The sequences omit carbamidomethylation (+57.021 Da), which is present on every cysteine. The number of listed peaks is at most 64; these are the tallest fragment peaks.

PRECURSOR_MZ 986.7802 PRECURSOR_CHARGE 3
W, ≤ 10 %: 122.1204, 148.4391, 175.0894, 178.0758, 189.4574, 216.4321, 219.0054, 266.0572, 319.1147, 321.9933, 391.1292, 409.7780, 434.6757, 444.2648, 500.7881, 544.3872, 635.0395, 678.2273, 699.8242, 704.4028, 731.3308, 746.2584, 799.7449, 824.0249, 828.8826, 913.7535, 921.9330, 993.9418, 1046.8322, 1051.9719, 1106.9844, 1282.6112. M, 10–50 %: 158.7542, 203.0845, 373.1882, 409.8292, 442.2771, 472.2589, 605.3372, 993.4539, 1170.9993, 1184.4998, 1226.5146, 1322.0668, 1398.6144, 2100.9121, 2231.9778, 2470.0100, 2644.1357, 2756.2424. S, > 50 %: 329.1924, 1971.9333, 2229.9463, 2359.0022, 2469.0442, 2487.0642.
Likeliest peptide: AMLGVQEEDGSWSAVTLSNDHNAQNER (strong)
Share of listed intensity explained: 58% | Bonds covered: 11 of 26 | Taxon: Homo sapiens
Fragment annotation:
a2: 175.0894
b2: 203.0845
b4: 373.1882
a5: 444.2648
b5: 472.2589
y12++: 699.8242
y6: 731.3308
y18++: 993.4539
y20-NH3++: 1106.9844
y21-H2O++: 1170.9993
y10: 1184.4998
y24++: 1322.0668
y12: 1398.6144
y19: 2100.9121
y20: 2229.9463
y21: 2359.0022
y22-H2O: 2469.0442
y22-NH3: 2470.0100
y22: 2487.0642
y25: 2756.2424

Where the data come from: Sampled organism(s): Homo sapiens. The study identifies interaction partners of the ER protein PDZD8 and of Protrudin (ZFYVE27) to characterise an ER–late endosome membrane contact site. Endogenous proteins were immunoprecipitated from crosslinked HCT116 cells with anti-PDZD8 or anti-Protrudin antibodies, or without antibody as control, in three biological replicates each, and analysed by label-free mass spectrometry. Recorded for this sample: strain: HCT116; material: cells; treatment: DSP crosslinking; extract: immunoprecipitation, on-bead tryptic digest. Proteins were digested with trypsin. The spectra were recorded on Q Exactive Plus. Peaks come from MaxQuant's processed lists, in which most multiply charged fragments are given as 1+.